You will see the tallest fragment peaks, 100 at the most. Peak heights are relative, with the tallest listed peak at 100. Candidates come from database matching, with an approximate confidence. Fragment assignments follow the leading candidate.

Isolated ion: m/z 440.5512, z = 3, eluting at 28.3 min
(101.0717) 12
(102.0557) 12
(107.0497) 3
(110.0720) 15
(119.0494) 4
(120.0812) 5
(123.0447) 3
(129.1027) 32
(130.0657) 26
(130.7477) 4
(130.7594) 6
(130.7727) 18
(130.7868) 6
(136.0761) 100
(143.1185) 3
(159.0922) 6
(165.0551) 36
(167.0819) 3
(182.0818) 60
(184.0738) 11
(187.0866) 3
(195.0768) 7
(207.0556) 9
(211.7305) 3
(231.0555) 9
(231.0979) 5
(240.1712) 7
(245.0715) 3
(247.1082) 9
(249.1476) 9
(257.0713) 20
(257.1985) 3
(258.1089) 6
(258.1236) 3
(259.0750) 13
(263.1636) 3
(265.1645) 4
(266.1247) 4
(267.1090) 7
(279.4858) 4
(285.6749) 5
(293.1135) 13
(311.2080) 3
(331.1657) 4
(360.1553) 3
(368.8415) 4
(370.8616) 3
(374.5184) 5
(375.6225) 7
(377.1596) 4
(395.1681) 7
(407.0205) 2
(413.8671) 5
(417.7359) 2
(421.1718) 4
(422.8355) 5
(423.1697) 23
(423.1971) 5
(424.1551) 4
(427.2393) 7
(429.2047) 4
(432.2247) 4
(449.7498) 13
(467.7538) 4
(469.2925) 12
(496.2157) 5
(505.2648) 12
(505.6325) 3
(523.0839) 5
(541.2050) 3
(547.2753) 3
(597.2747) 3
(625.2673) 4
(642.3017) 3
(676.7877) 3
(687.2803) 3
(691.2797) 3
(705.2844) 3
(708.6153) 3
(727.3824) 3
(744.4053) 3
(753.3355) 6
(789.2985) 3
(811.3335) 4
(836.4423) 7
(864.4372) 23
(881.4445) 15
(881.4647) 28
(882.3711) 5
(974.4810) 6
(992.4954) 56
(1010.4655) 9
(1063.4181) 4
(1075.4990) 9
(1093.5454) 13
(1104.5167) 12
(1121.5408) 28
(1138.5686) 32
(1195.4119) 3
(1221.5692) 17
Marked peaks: 182.08 (y1 +Y); 705.28 (y5); 257.20 (b2 +KK); 129.10 (b2++); 744.41 (b6); 881.46 (b7 +H); 505.26 (b8++ +Q); 1138.57 (b9 +E); 293.11 (y2-H2O); 421.17 (y3-H2O); 687.28 (y5-H2O); 240.17 (b2-NH3); 311.21 (b3-NH3); 249.15 (b4-NH3++); 727.38 (b6-NH3); 864.44 (b7-NH3); 992.50 (b8-NH3); 1121.54 (b9-NH3); 231.10 (internal-TE); 258.11 (internal-QE); 258.12 (internal-AW); 266.12 (internal-HQ); 267.11 (internal-EH); 377.16 (internal-EHQ-H2O); 395.17 (internal-EHQ); 496.22 (internal-TEHQ); 101.07 (imm. Q); 102.06 (imm. E); 110.07 (imm. H); 136.08 (imm. Y); 159.09 (imm. W)
Plausible peptides: {"KKAWTEHQEY": 0.99}
PTMs: none | Formula: C60H86N16O18 | Precursor mass error: +0.9 ppm | Share of listed intensity explained: 51% | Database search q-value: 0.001

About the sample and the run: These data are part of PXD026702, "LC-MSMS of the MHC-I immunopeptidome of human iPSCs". The specimen is from Homo sapiens. There was no protease digestion in this experiment. Instrument for these spectra: Q Exactive HF.